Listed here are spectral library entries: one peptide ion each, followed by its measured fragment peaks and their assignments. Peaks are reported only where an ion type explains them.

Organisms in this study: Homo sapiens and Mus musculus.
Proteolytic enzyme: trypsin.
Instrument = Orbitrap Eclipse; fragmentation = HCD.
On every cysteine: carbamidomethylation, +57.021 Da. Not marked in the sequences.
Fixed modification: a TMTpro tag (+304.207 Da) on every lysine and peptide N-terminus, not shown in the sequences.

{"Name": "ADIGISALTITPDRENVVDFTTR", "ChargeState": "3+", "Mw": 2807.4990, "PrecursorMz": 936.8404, "MZ": [120.081, 158.092, 175.119, 201.124, 215.139, 259.140, 276.167, 286.140, 305.215, 348.257, 376.252, 377.215, 491.279, 506.273, 524.283, 604.363, 618.821, 619.322, 639.310, 661.385, 738.379, 774.469, 843.490, 861.501, 932.537, 951.490, 1080.533, 1219.608, 1220.612, 1431.685, 1432.689, 1532.731, 1533.735], "intensity": [87, 95, 392, 63, 68, 109, 81, 62, 87, 46, 100, 55, 375, 56, 999, 110, 162, 165, 72, 359, 58, 109, 81, 76, 94, 97, 90, 70, 74, 92, 124, 44, 75], "ion": ["imm(F)", "y1-NH3+", "y1+", "int IS", "int LT", "y2-NH3+", "y2+", "int DIG", "cleaved tag", "a1+", "b1+", "y3+", "b2+", "y4-H2O+", "y4+", "b3+", "y10++", "y10++ 13C", "y5+", "b4+", "y6+", "b5+", "b6-H2O+", "b6+", "b7+", "y8+", "y9+", "y10-NH3+", "y10-NH3+ 13C", "y12-NH3+", "y12-NH3+ 13C", "y13-NH3+", "y13-NH3+ 13C"]}
Posterior probability: 99%

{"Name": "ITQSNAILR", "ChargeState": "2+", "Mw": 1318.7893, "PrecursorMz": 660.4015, "MZ": [158.092, 175.119, 271.177, 305.215, 390.305, 418.300, 472.326, 519.347, 734.440, 848.481, 849.486, 902.509, 919.518], "intensity": [221, 999, 142, 624, 235, 344, 98, 129, 143, 121, 125, 176, 191], "ion": ["y1-NH3+", "y1+", "y2-NH3+", "cleaved tag", "a1+", "b1+", "y4+", "b2+", "b4+", "b5+", "b5+ 13C", "y8+", "b6+"]}
Posterior probability: 99%